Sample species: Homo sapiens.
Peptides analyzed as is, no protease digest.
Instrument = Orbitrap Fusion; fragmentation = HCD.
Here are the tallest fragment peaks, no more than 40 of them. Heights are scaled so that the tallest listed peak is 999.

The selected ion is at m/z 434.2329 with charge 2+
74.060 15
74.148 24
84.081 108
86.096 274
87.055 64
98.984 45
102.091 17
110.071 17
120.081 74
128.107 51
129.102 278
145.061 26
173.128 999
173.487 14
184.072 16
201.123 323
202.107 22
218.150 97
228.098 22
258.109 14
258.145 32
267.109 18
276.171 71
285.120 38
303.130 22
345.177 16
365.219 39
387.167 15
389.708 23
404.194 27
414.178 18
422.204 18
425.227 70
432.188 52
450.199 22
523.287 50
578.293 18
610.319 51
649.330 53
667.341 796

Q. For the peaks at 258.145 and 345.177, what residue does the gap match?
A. Subtraction gives 87.032, which matches the residue mass of serine (S) (87.032).

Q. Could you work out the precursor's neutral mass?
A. From (m/z − 1.00728) × 2 we get 866.451 Da.

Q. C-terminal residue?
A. The residue is alanine (A).

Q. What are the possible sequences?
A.
#1 SLGSGTFKA (99%)

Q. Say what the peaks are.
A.
- imm(T), 74.06
- imm(K-17), 84.08
- imm(L/I), 86.10
- imm(F), 120.08
- GS internal, 145.06
- a2, 173.13
- b2, 201.12
- y2, 218.15
- b3, 258.15
- FK internal, 276.17
- GSGT internal, 303.13
- b4, 345.18
- y3, 365.22
- b8^2, 389.71
- prec-18^2, 425.23
- y5, 523.29
- y6, 610.32
- y7-18, 649.33
- y7, 667.34

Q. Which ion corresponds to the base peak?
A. The peak at m/z 173.128 comes from a2, that is, the first 2 residues (SL), charge 1+, minus CO.

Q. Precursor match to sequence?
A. The calculated m/z comes out at 434.2322, for an error of +1.7 ppm.

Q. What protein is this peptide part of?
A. Protein capicua homolog (CIC, Q96RK0), residues 1460 to 1468.

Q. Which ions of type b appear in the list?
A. b2, b3, b4 and b8.